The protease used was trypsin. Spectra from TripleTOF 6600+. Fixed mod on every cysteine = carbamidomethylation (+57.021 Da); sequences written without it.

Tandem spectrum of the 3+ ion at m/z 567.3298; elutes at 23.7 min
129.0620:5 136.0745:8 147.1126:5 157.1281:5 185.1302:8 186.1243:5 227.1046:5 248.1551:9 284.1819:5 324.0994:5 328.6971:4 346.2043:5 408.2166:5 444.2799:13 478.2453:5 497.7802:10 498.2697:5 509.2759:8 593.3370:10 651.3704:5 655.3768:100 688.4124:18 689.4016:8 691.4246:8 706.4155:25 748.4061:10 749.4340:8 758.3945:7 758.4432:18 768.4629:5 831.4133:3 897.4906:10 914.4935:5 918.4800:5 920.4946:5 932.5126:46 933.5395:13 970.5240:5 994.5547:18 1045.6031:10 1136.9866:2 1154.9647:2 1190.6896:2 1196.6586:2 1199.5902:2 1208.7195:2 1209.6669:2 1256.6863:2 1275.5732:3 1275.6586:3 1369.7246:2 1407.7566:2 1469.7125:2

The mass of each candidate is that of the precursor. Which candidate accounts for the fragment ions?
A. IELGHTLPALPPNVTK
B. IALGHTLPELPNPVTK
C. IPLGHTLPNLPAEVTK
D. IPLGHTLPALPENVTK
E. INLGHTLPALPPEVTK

Answer: B

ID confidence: 99%
What each peak is:
mz,ion
147.11,y1
444.28,y4
655.38,y6
768.46,y7
897.49,y8
994.55,y9
497.78,y9²⁺
758.44,y14²⁺
185.13,b2
593.34,b6
706.42,b7
932.51,b9
1045.60,b10
1256.69,b12
1190.69,y11-H2O
749.43,y14-H2O²⁺
688.41,b7-H2O
914.49,b9-H2O